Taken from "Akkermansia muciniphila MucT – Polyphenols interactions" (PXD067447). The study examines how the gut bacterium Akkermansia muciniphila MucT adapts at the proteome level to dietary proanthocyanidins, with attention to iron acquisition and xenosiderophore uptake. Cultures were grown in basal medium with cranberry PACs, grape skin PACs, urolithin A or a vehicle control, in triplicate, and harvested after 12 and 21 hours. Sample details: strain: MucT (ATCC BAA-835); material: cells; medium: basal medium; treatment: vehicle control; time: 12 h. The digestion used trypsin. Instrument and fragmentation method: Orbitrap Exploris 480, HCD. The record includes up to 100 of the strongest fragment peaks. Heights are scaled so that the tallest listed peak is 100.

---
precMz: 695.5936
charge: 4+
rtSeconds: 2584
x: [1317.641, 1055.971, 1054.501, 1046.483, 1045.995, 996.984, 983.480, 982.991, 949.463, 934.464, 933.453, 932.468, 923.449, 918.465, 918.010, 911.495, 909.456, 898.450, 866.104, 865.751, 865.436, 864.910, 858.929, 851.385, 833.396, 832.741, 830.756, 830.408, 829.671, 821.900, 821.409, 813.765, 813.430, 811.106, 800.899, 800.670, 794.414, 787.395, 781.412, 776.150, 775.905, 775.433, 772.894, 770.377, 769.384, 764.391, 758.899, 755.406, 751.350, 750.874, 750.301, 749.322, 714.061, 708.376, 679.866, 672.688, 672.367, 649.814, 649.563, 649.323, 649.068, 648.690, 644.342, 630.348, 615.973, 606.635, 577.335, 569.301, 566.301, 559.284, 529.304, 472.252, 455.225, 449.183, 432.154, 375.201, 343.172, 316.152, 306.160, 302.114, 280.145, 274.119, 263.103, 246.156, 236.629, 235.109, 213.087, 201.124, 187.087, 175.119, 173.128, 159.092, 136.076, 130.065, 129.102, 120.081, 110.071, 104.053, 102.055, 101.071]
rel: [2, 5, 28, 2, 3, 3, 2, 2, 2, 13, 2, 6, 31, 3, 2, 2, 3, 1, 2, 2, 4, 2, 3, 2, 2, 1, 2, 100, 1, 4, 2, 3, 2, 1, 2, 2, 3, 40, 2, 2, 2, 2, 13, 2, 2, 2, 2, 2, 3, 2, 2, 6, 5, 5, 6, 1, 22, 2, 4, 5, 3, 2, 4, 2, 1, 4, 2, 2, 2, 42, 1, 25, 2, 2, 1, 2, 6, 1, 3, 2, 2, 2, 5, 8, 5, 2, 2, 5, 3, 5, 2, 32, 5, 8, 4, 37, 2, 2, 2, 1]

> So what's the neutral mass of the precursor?
The m/z less the proton mass (1.00728), all multiplied by 4, is 2778.345 Da.

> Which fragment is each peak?
175.12 -> y1 +R, 246.16 -> y2 +A, 375.20 -> y3 +E, 472.25 -> y4 +P, 236.63 -> y4++, 559.28 -> y5 +S, 280.15 -> y5++, 672.37 -> y6 +I, 787.40 -> y7 +D, 934.46 -> y8 +F, 343.17 -> b3 +RAD, 749.32 -> b6 +YQD, 566.30 -> b9++ +LIR, 644.34 -> b11++ +GV, 679.87 -> b12++ +A, 708.38 -> b13++ +G, 772.89 -> b14++ +E, 830.41 -> b15++ +D, 923.45 -> b16++ +W, 615.97 -> b16+++, 996.98 -> b17++ +F, 1054.50 -> b18++ +D, 455.23 -> y4-NH3, 769.38 -> y7-H2O, 770.38 -> y7-NH3, 764.39 -> b14-NH3++, 821.41 -> b15-H2O++, 821.90 -> b15-NH3++, 1046.00 -> b18-NH3++, 173.13 -> int(IS-CO), 201.12 -> int(IS), 235.11 -> int(FD-CO), 263.10 -> int(FD), 274.12 -> int(DW-CO), 302.11 -> int(DW), 316.15 -> int(DIS), 449.18 -> int(DWF), 101.07 -> Imm-Q, 102.06 -> Imm-E, 120.08 -> Imm-F, 136.08 -> Imm-Y, 159.09 -> Imm-W

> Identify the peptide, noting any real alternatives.
RADYQDLIRGVAGEDWFDISPEAR (0.99)